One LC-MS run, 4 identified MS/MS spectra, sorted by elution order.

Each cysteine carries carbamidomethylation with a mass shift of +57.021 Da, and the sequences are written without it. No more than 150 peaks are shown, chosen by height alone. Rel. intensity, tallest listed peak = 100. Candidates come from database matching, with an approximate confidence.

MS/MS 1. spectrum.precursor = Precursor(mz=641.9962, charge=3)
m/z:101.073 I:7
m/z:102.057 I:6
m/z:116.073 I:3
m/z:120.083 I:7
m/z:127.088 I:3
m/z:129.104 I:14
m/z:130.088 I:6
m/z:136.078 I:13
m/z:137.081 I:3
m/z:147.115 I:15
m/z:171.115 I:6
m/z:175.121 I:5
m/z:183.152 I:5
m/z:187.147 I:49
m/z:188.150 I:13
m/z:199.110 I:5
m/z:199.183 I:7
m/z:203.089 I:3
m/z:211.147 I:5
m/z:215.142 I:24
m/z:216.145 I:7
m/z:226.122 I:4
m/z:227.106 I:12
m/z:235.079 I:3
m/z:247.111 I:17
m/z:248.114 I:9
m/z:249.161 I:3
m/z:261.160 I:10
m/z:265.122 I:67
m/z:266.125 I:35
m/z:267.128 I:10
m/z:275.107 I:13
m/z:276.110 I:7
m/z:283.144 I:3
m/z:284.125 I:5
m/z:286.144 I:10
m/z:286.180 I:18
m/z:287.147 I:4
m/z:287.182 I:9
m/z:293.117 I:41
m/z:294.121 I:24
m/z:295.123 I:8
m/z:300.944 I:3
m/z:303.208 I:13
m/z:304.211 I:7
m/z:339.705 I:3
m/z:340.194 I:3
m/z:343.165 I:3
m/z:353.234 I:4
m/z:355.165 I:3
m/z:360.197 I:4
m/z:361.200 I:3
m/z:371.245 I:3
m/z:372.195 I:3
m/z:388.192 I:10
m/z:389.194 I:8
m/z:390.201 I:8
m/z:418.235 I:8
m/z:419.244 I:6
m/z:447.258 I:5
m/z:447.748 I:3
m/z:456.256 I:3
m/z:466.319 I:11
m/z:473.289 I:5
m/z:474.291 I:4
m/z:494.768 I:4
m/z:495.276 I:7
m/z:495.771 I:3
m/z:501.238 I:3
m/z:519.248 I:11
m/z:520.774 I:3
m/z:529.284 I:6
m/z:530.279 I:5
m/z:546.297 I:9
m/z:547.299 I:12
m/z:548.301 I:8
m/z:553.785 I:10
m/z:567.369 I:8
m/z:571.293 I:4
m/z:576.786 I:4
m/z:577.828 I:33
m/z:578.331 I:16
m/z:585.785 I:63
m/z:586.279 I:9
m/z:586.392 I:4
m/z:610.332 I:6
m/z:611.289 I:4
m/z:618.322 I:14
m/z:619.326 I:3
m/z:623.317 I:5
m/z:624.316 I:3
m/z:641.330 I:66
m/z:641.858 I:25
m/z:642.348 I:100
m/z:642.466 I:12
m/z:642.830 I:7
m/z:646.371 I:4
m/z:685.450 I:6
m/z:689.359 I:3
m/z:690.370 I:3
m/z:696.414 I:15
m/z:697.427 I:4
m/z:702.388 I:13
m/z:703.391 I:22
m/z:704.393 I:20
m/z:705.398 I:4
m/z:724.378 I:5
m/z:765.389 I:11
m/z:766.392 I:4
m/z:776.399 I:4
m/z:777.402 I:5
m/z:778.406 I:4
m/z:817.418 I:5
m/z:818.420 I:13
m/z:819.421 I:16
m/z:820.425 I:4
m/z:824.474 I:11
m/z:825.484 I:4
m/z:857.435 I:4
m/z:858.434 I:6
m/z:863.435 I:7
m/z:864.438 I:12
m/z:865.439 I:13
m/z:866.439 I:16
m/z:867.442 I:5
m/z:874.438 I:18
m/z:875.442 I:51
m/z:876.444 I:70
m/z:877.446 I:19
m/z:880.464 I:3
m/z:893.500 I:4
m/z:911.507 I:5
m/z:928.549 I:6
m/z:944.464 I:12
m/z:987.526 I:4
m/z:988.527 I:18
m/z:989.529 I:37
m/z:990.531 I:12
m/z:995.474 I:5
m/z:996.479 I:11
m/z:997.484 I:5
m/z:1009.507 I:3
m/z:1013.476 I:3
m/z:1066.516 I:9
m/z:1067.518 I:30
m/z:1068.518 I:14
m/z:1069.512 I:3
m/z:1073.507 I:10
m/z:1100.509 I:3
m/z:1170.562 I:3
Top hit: RPVITEQSM[Oxidation]TFVEENK
Est. probability: 0.90
Share of listed intensity explained: 16%
Interpreted peaks: 101.073 = imm Q | 102.057 = imm E | 120.083 = imm F | 129.104 = y(1)-H2O | 130.088 = y(1)-NH3 | 147.115 = y(1) | 261.160 = y(2) | 339.705 = b(6)-H2O++ | 340.194 = b(6)-NH3++ | 353.234 = b(3) | 372.195 = y(3)-H2O | 390.201 = y(3) | 447.748 = b(8)-NH3++ | 456.256 = b(8)++ | 466.319 = b(4) | 501.238 = y(4)-H2O | 519.248 = y(4) | 520.774 = b(9)-H2O++ | 567.369 = b(5) | 571.293 = b(10)-H2O++ | 618.322 = y(5) | 619.326 = y(5) 13C | 696.414 = b(6) | 765.389 = y(6) | 766.392 = y(6) 13C | 824.474 = b(7) | 825.484 = b(7) 13C | 866.439 = y(7) | 867.442 = y(7) 13C | 875.442 = y(15)-H2O++ | 893.500 = b(8)-H2O | 911.507 = b(8) | 1013.476 = y(8) | 1100.509 = y(9)
Likely also present: GAPEGWVSPVKR [z=2] - 175.121 = y(1) | 226.122 = b(3) | 355.165 = b(4) | 685.450 = y(6) | 928.549 = y(8)

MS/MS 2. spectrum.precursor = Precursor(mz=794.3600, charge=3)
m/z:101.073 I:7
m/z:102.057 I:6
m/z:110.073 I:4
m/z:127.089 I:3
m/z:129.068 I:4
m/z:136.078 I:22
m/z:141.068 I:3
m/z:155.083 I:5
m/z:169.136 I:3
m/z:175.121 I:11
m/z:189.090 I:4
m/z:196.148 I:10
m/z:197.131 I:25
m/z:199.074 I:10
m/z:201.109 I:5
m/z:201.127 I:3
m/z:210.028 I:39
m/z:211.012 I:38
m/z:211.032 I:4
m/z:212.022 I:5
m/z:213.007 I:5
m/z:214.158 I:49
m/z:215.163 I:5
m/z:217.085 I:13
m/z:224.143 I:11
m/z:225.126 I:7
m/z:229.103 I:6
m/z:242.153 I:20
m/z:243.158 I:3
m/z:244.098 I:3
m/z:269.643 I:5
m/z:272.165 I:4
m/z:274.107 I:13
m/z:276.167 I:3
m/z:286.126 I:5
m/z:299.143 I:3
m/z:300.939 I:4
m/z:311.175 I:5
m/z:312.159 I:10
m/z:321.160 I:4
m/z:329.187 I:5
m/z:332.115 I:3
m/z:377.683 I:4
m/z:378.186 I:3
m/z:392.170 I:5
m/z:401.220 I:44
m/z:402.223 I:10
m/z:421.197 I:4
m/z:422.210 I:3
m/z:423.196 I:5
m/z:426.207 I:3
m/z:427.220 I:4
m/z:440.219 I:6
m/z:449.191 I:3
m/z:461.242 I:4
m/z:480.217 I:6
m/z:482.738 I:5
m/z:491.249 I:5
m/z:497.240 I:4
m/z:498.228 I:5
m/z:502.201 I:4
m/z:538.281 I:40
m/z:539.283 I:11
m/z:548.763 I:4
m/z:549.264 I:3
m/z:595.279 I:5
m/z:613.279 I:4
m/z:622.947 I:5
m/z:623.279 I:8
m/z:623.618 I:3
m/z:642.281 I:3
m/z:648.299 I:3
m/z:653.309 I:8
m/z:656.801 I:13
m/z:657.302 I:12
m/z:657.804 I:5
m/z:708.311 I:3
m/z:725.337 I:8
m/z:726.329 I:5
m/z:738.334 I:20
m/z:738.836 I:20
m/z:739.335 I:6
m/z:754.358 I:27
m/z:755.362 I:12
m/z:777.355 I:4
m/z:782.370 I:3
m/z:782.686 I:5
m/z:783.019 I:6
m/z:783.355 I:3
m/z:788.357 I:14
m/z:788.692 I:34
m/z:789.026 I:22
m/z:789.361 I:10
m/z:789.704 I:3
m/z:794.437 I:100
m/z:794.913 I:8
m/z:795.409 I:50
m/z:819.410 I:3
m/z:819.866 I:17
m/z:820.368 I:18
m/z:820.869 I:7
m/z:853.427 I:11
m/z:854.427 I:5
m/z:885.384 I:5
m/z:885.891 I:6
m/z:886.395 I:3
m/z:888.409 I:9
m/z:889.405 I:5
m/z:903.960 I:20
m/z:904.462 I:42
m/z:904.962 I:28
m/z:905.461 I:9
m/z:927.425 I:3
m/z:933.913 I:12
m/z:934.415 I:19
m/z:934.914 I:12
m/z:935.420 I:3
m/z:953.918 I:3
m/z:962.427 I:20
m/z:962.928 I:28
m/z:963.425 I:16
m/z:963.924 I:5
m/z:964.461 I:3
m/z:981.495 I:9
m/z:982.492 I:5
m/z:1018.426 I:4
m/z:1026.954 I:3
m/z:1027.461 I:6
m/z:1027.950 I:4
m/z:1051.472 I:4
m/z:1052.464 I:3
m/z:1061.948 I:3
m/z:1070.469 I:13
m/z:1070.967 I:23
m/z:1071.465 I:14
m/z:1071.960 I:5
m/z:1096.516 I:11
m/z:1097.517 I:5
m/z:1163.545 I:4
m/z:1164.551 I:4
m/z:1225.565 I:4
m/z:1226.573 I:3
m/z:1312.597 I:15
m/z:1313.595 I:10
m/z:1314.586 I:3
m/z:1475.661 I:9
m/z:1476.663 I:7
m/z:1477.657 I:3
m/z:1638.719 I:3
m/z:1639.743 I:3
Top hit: QLSEGPMYYSEDQVTDHPER
Est. probability: 0.99
Share of listed intensity explained: 66%
Interpreted peaks: 101.073 = a(1) | 102.057 = imm E | 110.073 = imm H | 127.089 = int GP-CO | 136.078 = imm Y | 155.083 = int GP | 175.121 = y(1) | 189.090 = int SE-CO | 199.074 = int SE-H2O | 201.109 = int PM-CO | 201.127 = int LS | 214.158 = a(2) | 215.163 = a(2) 13C | 217.085 = int SE | 224.143 = b(2)-H2O | 225.126 = b(2)-NH3 | 229.103 = int PM | 242.153 = b(2) | 243.158 = b(2) 13C | 244.098 = int DQ | 269.643 = y(4)++ | 274.107 = int SEG | 286.126 = int GPM | 311.175 = b(3)-H2O | 312.159 = b(3)-NH3 | 329.187 = b(3) | 332.115 = int SED | 377.683 = y(6)++ | 378.186 = y(6)++ 13C | 392.170 = int PMY | 401.220 = y(3) | 402.223 = y(3) 13C | 427.220 = y(7)++ | 440.219 = b(4)-H2O | 449.191 = int GPMY | 482.738 = y(8)-NH3++ | 491.249 = y(8)++ | 497.240 = b(5)-H2O | 498.228 = b(5)-NH3 | 538.281 = y(4) | 539.283 = y(4) 13C | 548.763 = y(9)++ | 549.264 = y(9)++ 13C | 595.279 = b(6)-NH3 | 613.279 = y(10)++ | 653.309 = y(5) | 656.801 = y(11)++ | 657.302 = y(11)++ 13C | 657.804 = y(11)++ 13C2 | 725.337 = b(7)-H2O | 726.329 = b(7)-NH3 | 738.334 = y(12)++ | 738.836 = y(12)++ 13C | 739.335 = y(12)++ 13C2 | 754.358 = y(6) | 755.362 = y(6) 13C | 788.357 = precursor-H2O+++ | 788.692 = precursor-NH3+++ | 789.026 = precursor-NH3+++ 13C | 789.361 = precursor-NH3+++ 13C2 | 819.866 = y(13)++ | 820.368 = y(13)++ 13C | 820.869 = y(13)++ 13C2 | 853.427 = y(7) | 854.427 = y(7) 13C | 885.384 = y(14)++ | 885.891 = y(14)++ 13C | 886.395 = y(14)++ 13C2 | 888.409 = b(8)-H2O | 889.405 = b(8)-H2O 13C | 933.913 = y(15)++ | 934.415 = y(15)++ 13C | 934.914 = y(15)++ 13C2 | 935.420 = y(15)++ 13C3 | 953.918 = y(16)-NH3++ | 962.427 = y(16)++ | 962.928 = y(16)++ 13C | 963.425 = y(16)++ 13C2 | 963.924 = y(16)++ 13C3 | 964.461 = y(8)-NH3 | 981.495 = y(8) | 982.492 = y(8) 13C | 1018.426 = y(17)-NH3++ | 1026.954 = y(17)++ | 1027.461 = y(17)++ 13C | 1051.472 = b(9)-H2O | 1061.948 = y(18)-NH3++ | 1070.469 = y(18)++ | 1070.967 = y(18)++ 13C | 1071.465 = y(18)++ 13C2 | 1071.960 = y(18)++ 13C3 | 1096.516 = y(9) | 1097.517 = y(9) 13C | 1225.565 = y(10) | 1226.573 = y(10) 13C | 1312.597 = y(11) | 1313.595 = y(11) 13C | 1475.661 = y(12) | 1476.663 = y(12) 13C | 1477.657 = y(12) 13C2 | 1638.719 = y(13)

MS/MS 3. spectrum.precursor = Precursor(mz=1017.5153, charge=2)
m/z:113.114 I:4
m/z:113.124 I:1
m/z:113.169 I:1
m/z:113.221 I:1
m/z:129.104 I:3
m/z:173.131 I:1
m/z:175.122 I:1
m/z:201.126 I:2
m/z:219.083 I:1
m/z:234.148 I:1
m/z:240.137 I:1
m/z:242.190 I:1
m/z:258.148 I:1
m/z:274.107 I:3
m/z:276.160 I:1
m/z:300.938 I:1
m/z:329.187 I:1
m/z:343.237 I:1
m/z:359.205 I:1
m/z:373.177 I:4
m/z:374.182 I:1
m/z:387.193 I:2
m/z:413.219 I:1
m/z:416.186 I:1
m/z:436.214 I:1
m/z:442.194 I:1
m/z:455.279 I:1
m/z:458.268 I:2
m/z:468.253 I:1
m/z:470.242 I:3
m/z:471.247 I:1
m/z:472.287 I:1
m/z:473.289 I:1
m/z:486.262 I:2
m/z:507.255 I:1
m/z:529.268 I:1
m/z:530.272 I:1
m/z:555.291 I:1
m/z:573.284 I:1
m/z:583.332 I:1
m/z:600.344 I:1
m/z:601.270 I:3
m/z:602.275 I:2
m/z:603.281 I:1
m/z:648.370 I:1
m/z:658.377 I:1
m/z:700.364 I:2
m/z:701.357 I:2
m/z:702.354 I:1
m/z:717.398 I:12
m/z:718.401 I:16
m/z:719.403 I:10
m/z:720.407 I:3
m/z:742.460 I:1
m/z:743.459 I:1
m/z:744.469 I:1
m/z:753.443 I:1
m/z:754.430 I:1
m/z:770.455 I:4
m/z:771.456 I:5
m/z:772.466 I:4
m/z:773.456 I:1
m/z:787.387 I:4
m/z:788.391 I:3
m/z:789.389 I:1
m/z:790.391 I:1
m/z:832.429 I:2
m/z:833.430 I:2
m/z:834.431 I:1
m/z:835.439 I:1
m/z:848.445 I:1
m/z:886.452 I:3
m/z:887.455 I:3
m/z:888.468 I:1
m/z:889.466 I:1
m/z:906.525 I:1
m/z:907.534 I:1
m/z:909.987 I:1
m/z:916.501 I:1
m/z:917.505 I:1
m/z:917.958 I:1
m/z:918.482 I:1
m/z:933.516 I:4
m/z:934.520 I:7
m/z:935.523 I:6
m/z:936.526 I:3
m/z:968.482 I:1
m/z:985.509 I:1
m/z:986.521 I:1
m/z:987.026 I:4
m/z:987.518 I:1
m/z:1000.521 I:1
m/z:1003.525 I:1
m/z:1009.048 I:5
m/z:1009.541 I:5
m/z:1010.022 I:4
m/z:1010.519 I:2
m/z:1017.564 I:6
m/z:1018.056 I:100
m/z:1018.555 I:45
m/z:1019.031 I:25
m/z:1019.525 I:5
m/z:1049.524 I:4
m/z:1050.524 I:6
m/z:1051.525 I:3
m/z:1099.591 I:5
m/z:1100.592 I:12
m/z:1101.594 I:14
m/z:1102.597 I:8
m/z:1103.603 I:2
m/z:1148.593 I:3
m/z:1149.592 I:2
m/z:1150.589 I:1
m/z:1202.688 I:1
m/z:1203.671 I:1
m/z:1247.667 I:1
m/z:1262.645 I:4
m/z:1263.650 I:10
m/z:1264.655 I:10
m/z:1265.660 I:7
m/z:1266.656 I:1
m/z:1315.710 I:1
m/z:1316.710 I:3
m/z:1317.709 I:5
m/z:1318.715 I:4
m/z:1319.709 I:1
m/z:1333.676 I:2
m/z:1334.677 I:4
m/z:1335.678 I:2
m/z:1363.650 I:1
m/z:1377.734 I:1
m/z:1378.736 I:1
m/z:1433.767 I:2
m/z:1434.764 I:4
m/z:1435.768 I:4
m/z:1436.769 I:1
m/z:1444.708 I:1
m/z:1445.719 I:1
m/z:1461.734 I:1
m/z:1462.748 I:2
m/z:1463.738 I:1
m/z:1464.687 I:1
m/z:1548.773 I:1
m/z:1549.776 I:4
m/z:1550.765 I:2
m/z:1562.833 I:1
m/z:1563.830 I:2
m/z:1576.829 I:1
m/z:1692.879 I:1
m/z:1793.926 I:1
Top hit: VTGDLSQANVYVSVMGHEK
Est. probability: 0.99
Share of listed intensity explained: 13%
Interpreted peaks: 129.104 = y(1)-H2O | 173.131 = a(2) | 201.126 = b(2) | 240.137 = b(3)-H2O | 258.148 = b(3) | 276.160 = y(2) | 373.177 = b(4) | 374.182 = b(4) 13C | 413.219 = y(3) | 458.268 = a(5) | 468.253 = b(5)-H2O | 470.242 = y(4) | 471.247 = y(4) 13C | 486.262 = b(5) | 701.357 = b(7) | 787.387 = y(7) | 788.391 = y(7) 13C | 789.389 = y(7) 13C2 | 790.391 = y(7) 13C3 | 886.452 = y(8) | 887.455 = y(8) 13C | 968.482 = b(10)-NH3 | 985.509 = b(10) | 986.521 = b(10) 13C | 1049.524 = y(9) | 1148.593 = y(10) | 1149.592 = y(10) 13C | 1150.589 = y(10) 13C2 | 1262.645 = y(11) | 1333.676 = y(12) | 1334.677 = b(13) | 1335.678 = b(13) 13C | 1444.708 = y(13)-NH3 | 1445.719 = y(13)-NH3 13C | 1461.734 = y(13) | 1548.773 = y(14)
Likely also present: KLTEQGIYPAVDPLASSSR [z=2] - 175.122 = y(1) | 242.190 = b(2) | 343.237 = b(3) | 600.344 = b(5) | 717.398 = y(7) | 770.455 = b(7) | 832.429 = y(8) | 933.516 = b(8) | 1099.591 = y(11) | 1315.710 = b(12)

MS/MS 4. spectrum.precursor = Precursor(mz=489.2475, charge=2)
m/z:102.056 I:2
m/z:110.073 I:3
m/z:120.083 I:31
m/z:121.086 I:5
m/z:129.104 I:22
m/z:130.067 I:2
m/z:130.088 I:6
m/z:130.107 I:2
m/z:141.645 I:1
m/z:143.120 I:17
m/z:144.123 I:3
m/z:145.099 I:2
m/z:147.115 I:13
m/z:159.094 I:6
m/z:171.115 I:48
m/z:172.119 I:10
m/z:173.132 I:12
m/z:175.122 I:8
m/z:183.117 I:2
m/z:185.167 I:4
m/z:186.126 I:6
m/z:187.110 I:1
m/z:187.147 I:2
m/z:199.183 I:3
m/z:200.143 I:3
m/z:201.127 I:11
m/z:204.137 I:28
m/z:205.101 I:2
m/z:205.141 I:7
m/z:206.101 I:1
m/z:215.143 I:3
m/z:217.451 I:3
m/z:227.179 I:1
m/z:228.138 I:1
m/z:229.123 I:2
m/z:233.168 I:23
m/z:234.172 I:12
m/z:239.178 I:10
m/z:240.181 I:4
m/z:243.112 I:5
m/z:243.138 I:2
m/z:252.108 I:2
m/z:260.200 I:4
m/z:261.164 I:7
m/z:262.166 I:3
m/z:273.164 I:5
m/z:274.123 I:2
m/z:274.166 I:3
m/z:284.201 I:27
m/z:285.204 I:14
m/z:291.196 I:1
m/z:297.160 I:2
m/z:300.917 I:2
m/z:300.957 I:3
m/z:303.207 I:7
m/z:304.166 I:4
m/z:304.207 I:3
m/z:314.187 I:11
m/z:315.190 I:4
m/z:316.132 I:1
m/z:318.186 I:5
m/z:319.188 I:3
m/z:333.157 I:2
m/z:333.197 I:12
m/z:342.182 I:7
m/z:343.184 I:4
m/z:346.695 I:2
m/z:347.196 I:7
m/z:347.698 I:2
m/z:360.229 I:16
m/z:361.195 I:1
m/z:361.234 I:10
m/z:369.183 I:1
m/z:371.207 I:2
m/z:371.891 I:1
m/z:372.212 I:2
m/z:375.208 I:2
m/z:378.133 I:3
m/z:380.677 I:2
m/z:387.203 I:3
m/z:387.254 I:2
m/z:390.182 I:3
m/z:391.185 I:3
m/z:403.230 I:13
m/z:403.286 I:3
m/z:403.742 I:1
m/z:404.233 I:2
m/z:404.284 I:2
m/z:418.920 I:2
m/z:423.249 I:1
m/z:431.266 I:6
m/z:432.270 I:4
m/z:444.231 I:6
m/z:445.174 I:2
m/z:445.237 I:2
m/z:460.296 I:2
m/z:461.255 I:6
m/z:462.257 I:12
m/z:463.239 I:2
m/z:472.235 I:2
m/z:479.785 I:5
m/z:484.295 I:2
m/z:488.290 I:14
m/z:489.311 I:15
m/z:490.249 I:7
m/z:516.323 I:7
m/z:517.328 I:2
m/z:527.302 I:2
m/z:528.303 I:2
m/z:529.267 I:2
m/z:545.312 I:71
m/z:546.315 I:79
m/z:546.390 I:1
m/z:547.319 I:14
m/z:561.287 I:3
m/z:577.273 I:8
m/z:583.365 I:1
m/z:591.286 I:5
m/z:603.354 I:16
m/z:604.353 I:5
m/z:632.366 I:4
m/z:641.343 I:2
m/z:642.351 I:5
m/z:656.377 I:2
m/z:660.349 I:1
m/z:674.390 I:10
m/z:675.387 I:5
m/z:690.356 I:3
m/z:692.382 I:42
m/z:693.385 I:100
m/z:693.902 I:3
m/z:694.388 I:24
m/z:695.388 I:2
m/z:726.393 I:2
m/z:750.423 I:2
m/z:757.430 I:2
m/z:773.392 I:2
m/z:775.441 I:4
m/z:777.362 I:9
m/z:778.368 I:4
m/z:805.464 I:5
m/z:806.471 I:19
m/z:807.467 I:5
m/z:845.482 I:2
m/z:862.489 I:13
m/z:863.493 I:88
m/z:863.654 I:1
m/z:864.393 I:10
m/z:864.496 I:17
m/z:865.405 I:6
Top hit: ISWEEWK
Est. probability: 0.90
Share of listed intensity explained: 10%
Interpreted peaks: 102.056 = imm E | 129.104 = y(1)-H2O | 130.088 = y(1)-NH3 | 130.107 = y(1)-H2O 13C | 147.115 = y(1) | 159.094 = imm W | 173.132 = a(2) | 183.117 = b(2)-H2O | 201.127 = b(2) | 333.197 = y(2) | 380.677 = y(5)-NH3++ | 387.203 = b(3) | 444.231 = y(3)-H2O | 445.237 = y(3)-H2O 13C | 591.286 = y(4) | 777.362 = y(5) | 778.368 = y(5) 13C | 864.393 = y(6)
Likely also present: AKFDDITASLVER [z=3] - 175.122 = y(1) | 200.143 = b(2) | 304.166 = y(2) | 516.323 = y(4) | 577.273 = b(5) | 603.354 = y(5) | 674.390 = y(6) | 690.356 = b(6) | 775.441 = y(7)

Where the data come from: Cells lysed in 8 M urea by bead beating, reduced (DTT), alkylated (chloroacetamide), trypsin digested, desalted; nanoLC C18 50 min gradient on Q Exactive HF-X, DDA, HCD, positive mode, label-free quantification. Enzyme used for proteolysis: trypsin. Fragmentation: HCD; instrument: Q Exactive HF-X.